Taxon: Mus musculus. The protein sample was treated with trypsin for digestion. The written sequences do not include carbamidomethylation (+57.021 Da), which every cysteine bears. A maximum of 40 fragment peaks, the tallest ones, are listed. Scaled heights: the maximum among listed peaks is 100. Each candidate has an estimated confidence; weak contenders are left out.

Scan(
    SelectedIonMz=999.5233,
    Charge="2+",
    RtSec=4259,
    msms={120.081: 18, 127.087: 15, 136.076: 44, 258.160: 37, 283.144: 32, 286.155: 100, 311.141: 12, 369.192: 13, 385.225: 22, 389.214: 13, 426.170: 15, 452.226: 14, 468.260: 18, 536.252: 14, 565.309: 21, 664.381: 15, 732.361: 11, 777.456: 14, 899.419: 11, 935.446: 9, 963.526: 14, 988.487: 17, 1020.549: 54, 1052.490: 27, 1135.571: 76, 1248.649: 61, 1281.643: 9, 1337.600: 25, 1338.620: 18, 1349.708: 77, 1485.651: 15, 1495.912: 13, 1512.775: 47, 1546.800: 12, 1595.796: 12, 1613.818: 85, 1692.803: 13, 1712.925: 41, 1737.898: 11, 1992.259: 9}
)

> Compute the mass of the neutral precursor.
Take the m/z, subtract 1.00728, multiply what remains by 2, and you get 1997.032 Da.

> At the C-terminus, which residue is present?
R, that is, arginine.

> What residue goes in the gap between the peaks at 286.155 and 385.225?
The gap equals 99.070 and corresponds to valine (V), which has a residue mass of 99.068.

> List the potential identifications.
1) VWVTYTLDGGELVINYR, 99%

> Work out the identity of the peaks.
136.076 [immonium Y], 258.160 [a2], 286.155 [b2], 385.225 [b3], 452.226 [y3], 468.260 [b4-H2O], 565.309 [y4], 664.381 [y5], 732.361 [b6-H2O], 777.456 [y6], 963.526 [y8], 1020.549 [y9], 1135.571 [y10], 1248.649 [y11], 1349.708 [y12], 1512.775 [y13], 1546.800 [b14], 1595.796 [y14-H2O], 1613.818 [y14]

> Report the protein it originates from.
Galactose mutarotase (Galm, Q8K157), residues 146 to 162.

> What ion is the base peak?
Ion: b2. m/z: 286.155. Corresponds to the first 2 residues (VW), charge 1+.

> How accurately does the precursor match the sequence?
Theoretical m/z = 999.5202, thus error = +3.1 ppm.

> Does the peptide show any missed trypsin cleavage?
No, none.